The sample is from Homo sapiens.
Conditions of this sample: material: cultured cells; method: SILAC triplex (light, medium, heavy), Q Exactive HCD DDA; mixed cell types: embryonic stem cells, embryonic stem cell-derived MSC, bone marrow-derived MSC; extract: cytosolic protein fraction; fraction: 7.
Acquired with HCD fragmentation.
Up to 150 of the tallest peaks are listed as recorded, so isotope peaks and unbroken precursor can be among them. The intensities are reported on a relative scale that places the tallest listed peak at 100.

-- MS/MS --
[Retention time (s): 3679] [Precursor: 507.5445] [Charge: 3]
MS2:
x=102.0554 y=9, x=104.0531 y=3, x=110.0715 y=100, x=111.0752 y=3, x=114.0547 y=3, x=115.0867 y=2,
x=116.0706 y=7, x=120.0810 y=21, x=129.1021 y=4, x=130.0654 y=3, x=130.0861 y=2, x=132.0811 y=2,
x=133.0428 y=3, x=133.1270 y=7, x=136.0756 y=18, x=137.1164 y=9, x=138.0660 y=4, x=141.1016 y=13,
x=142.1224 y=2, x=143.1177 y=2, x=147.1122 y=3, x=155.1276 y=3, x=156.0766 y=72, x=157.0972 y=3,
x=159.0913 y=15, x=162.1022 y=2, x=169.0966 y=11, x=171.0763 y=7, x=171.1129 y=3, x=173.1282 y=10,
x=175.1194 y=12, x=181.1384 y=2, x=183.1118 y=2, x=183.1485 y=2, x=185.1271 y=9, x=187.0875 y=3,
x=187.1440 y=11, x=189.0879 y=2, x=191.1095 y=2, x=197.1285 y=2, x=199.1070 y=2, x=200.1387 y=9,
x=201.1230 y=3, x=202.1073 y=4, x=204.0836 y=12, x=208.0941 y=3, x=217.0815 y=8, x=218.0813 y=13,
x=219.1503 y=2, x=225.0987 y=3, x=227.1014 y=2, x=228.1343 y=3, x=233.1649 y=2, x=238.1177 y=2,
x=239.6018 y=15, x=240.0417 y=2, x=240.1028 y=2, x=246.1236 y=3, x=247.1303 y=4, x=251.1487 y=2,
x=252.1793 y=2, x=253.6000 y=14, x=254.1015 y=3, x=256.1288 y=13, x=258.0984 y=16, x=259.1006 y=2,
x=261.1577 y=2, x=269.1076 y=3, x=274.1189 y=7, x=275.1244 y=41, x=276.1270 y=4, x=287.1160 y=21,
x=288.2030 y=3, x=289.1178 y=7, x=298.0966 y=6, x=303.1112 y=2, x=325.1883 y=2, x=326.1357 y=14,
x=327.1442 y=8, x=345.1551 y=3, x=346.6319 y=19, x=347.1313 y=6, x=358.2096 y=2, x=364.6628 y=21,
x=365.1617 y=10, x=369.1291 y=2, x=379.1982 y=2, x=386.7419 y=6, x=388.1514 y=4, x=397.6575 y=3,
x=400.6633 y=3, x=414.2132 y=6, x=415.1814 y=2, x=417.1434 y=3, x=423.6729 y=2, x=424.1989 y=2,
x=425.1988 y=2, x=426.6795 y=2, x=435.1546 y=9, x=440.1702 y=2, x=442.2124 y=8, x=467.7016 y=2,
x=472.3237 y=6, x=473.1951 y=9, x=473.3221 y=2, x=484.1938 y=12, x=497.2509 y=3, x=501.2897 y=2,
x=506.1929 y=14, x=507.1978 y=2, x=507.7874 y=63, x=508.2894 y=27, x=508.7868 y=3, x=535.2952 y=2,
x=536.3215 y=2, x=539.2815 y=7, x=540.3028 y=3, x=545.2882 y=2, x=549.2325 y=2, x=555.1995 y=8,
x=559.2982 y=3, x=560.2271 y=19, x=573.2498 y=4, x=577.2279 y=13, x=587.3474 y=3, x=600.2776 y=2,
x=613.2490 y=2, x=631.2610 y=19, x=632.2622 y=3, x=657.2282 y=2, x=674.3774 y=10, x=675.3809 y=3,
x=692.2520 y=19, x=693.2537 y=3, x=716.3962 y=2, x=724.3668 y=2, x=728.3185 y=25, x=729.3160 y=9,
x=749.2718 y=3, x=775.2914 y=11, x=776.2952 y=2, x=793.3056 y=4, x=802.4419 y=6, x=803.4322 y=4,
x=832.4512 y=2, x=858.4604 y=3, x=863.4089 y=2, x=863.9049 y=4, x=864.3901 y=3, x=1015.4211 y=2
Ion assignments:
y(1)	156.0766
y(2)	287.1160
y(3)	473.1951
y(4)	560.2271
y(5)	631.2610
y(6)	728.3185
y(6)^2	364.6628
y(7)^2	415.1814
y(9)	1015.4211
b(2)	275.1244
b(2)^2	138.0660
b(3)	435.1546
b(3)^2	218.0813
b(4)^2	253.6000
b(5)	577.2279
b(5)^2	289.1178
b(6)	692.2520
b(6)^2	346.6319
b(7)	793.3056
y(2)-H2O	269.1076
y(5)-H2O	613.2490
b(3)-H2O	417.1434
b(7)-H2O	775.2914
b(7)-H2O^2	388.1514
a(2)	247.1303
a(5)	549.2325
internal PA-CO	141.1016
internal PA	169.0966
internal TP-CO	171.1129
internal DT-CO	189.0879
internal TP	199.1070
internal DT	217.0815
internal PAS-H2O	238.1177
internal SW-CO	246.1236
internal PAS	256.1288
internal SW	274.1189
internal HC(cam)	298.0966
internal C(cam)AA	303.1112
internal ASW-H2O	327.1442
internal ASW	345.1551
internal HC(cam)AA	440.1702
internal PASWM	573.2498
immonium M	104.0531
immonium H	110.0715
immonium C(cam)	133.0428
immonium W	159.0913
immonium H 13C	111.0752
b(4)^2 13C	254.1015
b(2) 13C	276.1270
b(6)^2 13C	347.1313
y(6)^2 13C	365.1617
y(5) 13C	632.2622
b(6) 13C	693.2537
y(6) 13C	729.3160
b(7)-H2O 13C	776.2952
Plausible peptides:
1) HHC(cam)AADTPASWMH [0.99]
Elemental formula: C64H89N21O19S2
Monoisotopic mass: 1519.6085 Da
Mass error: +2.1 ppm
Matched intensity: 54%
Bonds covered: 11 of 12
Order taken from the database: none